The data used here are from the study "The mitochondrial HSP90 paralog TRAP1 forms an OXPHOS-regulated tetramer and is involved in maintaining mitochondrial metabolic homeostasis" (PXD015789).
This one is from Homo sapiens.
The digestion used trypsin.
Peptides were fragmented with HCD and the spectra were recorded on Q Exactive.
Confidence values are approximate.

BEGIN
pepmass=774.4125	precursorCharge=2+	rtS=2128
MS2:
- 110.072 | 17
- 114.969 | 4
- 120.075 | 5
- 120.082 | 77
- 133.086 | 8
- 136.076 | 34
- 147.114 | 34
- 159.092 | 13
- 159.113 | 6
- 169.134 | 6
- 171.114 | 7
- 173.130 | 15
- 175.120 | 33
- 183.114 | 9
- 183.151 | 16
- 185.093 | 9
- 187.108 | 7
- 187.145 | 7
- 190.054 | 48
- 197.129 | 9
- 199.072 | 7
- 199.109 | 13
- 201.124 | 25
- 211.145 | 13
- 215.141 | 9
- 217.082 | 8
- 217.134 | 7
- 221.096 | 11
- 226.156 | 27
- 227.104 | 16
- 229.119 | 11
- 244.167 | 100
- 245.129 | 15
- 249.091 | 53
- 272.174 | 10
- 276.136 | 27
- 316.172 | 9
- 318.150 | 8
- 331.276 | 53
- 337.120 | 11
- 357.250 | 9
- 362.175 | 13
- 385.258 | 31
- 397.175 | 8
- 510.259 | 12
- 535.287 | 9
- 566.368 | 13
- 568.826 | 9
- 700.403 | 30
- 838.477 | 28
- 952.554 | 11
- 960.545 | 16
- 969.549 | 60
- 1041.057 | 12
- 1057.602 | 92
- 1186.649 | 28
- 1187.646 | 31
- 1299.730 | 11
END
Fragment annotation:
- 120.082: immonium F
- 175.120: y1
- 185.093: b2-64
- 221.096: a2
- 249.091: b2
- 272.174: y2
- 362.175: b3
- 385.258: y3
- 700.403: y6
- 960.545: y8
- 1057.602: y9
- 1186.649: y10
- 1187.646: y10 iso1
- 1299.730: y11
Candidate: M[+15.9949]TIEPFISLDLPR (prob. 0.99)
Modified residues: oxidation on M1; Chemical formula: C70H114N16O21S; Theoretical neutral mass: 1546.8065 Da; Precursor mass error: +2.5 ppm; Intensity explained: 37%; Bonds covered: 8 of 12; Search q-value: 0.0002; Protein: Tyrosine-protein phosphatase non-receptor type 13 (PTPN13, Q12923); Location: 546-558; Organism: Homo sapiens; Order not fixed by the main ion series: M1-T2, F6-I7, S8-D10